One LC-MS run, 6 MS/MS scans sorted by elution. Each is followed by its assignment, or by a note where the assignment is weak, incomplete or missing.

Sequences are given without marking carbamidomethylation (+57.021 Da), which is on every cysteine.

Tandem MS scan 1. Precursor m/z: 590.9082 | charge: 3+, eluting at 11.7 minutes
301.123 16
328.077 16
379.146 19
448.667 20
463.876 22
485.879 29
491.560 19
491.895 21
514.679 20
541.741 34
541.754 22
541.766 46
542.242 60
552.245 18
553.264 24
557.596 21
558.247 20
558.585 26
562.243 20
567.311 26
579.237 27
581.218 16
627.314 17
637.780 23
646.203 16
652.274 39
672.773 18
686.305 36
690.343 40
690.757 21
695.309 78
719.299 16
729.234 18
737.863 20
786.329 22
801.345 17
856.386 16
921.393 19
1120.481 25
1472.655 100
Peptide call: AETPT[Phospho]AAEDDNEGDKK
How sure: about even
Other contenders: AET[Phospho]PTAAEDDNEGDKK - less likely
Protein match: Eukaryotic translation initiation factor 5B (EIF5B, O60841)
Protein's organism: Homo sapiens
Peak identities for the leading candidate: 690.343 is y6, 1120.481 is y10, 637.780 is y12-98^2, 686.305 is y13-98^2, 1472.655 is y14-98, 801.345 is y15-98^2, 553.264 is b6-98, 558.247 is precursor-98^3, 558.585 is precursor-98^3+i

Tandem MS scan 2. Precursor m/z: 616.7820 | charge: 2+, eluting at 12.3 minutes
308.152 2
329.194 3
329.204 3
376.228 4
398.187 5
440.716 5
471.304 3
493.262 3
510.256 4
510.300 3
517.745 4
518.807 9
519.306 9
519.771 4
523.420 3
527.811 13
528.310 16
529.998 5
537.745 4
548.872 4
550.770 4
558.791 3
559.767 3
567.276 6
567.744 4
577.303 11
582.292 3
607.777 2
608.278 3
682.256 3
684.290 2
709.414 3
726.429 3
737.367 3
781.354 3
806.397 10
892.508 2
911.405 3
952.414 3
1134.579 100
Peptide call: KSRVS[Phospho]VS[Phospho]PGR
How sure: about even
Other contenders: KS[Phospho]RVSVS[Phospho]PGR - less likely
Protein match: Serine/arginine repetitive matrix protein 1 (SRRM1, Q8IYB3)
Protein's organism: Homo sapiens
Peak identities for the leading candidate: 329.194 is y3, 471.304 is b4, 737.367 is b6, 806.397 is b7-98, 607.777 is precursor-18^2, 608.278 is precursor-17^2

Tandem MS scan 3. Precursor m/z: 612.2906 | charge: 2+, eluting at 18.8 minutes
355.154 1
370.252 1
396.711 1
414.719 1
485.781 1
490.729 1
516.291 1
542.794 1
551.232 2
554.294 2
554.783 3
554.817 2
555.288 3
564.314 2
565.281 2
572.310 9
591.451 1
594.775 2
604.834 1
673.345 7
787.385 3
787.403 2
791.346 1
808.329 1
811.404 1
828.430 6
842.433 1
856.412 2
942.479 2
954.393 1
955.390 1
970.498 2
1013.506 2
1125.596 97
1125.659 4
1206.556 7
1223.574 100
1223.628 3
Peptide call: RLS[Phospho]NPCIQR
How sure: highly likely
Other contenders: -
Monoisotopic mass: 1222.5642 Da
Error: +2.0 ppm
Backbone bonds with an ion: 4 of 8
Protein match: Isoform 2 of Pleckstrin homology domain-containing family A member 1 (PLEKHA1, Q9HB21-2)
Protein's organism: Homo sapiens
Order taken from the database: R1-L2, P5-C6, I7-R9
Peak identities: 673.345 is y5, 787.385 is y6, 954.393 is y7, 551.232 is b4, 808.329 is b6, 856.412 is y7-98, 1223.574 is precursor, 955.390 is y7+i

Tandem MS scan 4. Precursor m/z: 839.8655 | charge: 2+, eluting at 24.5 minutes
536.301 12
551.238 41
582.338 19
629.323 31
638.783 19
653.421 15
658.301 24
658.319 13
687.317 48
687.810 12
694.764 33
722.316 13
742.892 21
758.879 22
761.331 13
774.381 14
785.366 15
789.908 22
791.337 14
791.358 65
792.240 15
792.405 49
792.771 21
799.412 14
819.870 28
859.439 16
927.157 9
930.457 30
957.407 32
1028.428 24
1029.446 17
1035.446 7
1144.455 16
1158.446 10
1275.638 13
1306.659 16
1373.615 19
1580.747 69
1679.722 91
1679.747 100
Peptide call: SAM[Oxidation]PFTAS[Phospho]PASSTTAR
How sure: about even
Other contenders: SAM[Oxidation]PFTASPASS[Phospho]TTAR - less likely; SAM[Oxidation]PFTASPAS[Phospho]STTAR - less likely; SAM[Oxidation]PFTASPASST[Phospho]TAR - less likely
Protein match: PDZ and LIM domain protein 1 (PDLIM1, O00151)
Protein's organism: Homo sapiens
Peak identities for the leading candidate: 957.407 is y9, 1028.428 is y10, 638.783 is y12^2, 1373.615 is y13, 687.317 is y13^2, 722.316 is b7, 1144.455 is b11, 859.439 is y9-98, 930.457 is y10-98, 1275.638 is y13-98, 658.319 is b7-64, 791.337 is b8-98

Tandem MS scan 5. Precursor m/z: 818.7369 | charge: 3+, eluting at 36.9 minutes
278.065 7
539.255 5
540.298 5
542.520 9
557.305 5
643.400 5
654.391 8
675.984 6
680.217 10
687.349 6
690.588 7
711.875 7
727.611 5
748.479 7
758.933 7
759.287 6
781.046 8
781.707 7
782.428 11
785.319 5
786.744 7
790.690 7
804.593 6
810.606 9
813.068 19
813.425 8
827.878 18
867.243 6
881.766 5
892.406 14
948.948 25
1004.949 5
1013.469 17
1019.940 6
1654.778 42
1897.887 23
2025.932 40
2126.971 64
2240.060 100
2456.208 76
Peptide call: ITLTEIEPSVETTTQEKT[Phospho]PEK
How sure: more likely than not
Other contenders: ITLTEIEPSVETT[Phospho]TQEKTPEK - less likely; ITLTEIEPSVETTT[Phospho]QEKTPEK - less likely; ITLTEIEPSVET[Phospho]TTQEKTPEK - less likely
Protein match: Reticulon-1 (RTN1, Q16799)
Protein's organism: Homo sapiens
Peak identities for the leading candidate: 827.878 is y14^2, 892.406 is y15^2, 948.948 is y16^2, 2025.932 is y17, 1013.469 is y17^2, 2126.971 is y18, 2240.060 is y19, 781.046 is y20^3, 1004.949 is y17-17^2, 540.298 is b5-18, 782.428 is b7-18, 813.068 is precursor-17^3

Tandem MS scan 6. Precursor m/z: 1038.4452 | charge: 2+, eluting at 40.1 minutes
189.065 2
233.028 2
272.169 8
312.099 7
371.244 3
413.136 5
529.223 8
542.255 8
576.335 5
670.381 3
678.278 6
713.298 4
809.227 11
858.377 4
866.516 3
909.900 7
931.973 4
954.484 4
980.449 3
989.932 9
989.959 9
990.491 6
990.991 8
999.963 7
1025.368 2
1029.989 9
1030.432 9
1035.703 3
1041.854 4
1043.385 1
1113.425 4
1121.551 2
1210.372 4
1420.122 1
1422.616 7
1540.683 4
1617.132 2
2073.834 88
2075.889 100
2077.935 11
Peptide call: AGMSSNQS[Phospho]ISS[Phospho]PVLDAVPR
How sure: less likely
Other contenders: AGMS[Phospho]SNQSISS[Phospho]PVLDAVPR - less likely; AGMSS[Phospho]NQSISS[Phospho]PVLDAVPR - less likely; AGMS[Phospho]SNQSIS[Phospho]SPVLDAVPR - less likely
Peak identities for the leading candidate: 272.169 is y2, 371.244 is y3, 670.381 is y6, 866.516 is y8, 1043.385 is b10, 1210.372 is b11, 858.377 is b9-98, 1025.368 is b10-18

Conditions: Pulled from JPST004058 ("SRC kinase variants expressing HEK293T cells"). The sample under study is from Homo sapiens. Sample details: strain: HEK293T; material: cell lysate; extract: TiO2 phosphopeptide enrichment; genotype: GFP only (control). Digestion of the proteins employed trypsin.